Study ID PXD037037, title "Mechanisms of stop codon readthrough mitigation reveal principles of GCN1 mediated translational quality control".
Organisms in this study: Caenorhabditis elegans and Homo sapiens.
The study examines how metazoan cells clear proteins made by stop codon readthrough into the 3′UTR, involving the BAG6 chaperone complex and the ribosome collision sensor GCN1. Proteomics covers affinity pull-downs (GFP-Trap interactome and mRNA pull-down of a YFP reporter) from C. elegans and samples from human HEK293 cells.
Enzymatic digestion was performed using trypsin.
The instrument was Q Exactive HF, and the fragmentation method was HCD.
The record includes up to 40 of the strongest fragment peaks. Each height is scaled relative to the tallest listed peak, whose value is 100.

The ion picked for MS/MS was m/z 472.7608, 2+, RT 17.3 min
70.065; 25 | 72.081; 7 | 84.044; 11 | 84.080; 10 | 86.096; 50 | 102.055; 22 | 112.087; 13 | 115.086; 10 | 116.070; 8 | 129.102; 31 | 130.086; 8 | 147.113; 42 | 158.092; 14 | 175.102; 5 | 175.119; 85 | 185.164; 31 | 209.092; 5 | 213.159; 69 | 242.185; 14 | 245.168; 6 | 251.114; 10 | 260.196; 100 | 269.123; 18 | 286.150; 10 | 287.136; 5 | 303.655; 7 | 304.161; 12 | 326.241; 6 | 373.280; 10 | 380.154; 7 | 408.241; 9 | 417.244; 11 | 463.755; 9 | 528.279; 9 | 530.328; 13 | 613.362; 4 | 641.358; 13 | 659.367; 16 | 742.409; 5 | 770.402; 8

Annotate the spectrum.
84.044 [imm. E-H2O] | 86.096 [imm. L/I] | 102.055 [a1+] | 112.087 [imm. R-NH3] | 158.092 [y1-NH3+] | 175.119 [y1+] | 269.123 [b2-NH3+] | 286.150 [b2+] | 287.136 [y2-NH3+] | 304.161 [y2+] | 408.241 [y6++] | 417.244 [y3+] | 463.755 [prec-H2O++] | 528.279 [b4+] | 530.328 [y4+] | 613.362 [a5+] | 641.358 [b5+] | 659.367 [y5+] | 742.409 [a6+] | 770.402 [b6+]

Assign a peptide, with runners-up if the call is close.
1. ERELIER (confident, 98%)

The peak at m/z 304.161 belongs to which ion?
Peak at m/z 304.161, assigned y2+: the last 2 residues (ER), charge 1+.

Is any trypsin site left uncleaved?
The peptide has 1, after R2.

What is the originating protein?
Calcium uniporter protein, mitochondrial (MCU, Q8NE86, Homo sapiens), residues 200 to 206 (not unique: other genes encoding it, 1).

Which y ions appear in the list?
y1, y2, y3, y4, y5 and y6.